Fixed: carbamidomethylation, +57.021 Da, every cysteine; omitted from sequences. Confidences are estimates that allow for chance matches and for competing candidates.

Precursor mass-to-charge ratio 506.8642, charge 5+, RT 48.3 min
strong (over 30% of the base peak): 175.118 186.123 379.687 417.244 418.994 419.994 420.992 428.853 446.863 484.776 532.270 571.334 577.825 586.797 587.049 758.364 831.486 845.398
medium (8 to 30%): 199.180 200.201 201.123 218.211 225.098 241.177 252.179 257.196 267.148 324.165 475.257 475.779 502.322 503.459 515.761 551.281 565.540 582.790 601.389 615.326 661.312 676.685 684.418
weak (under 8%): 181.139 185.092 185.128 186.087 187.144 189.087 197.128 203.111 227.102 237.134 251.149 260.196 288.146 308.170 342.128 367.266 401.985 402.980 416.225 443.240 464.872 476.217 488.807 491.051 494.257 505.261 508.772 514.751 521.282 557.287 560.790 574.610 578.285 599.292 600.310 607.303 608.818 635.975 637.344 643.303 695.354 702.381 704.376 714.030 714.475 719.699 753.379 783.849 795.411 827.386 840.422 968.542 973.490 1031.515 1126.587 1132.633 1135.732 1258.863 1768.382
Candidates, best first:
1. GKSTEEARKELQAAGKSPEDLER at M+1 [90%]
Modifications: none
Monoisotopic mass: 2528.2831 Da
Explained intensity: 32%
Bonds covered: 12 of 22
From protein: Glucose-6-phosphate isomerase (GPI, P06744)
Protein positions: 439-461
Taxon: Homo sapiens
Neutral mass: 2529.285 Da (M+1 peak)
Stretches of unproven order: G1-K2, S3-L11, L21-E22
Assignments:
  758.364 y6
  186.123 b2
  845.398 y7
  586.797 y11^2+
  379.687 y6^2+
  532.270 y4
  175.118 y1
  417.244 y3
  661.312 y5
  515.761 y9^2+
  551.281 y10^2+
  615.326 b11^2+
  578.285 y11-NH3^2+
  827.386 y7-H2O
  643.303 y5-H2O
  342.128 internal-PED
  973.490 y8

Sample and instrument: This one is from Homo sapiens. The sample: strain: MDA-MB-231; material: conditioned medium (secretome); method: SILAC, Q Exactive. The sample was digested using trypsin. Fragmentation: HCD.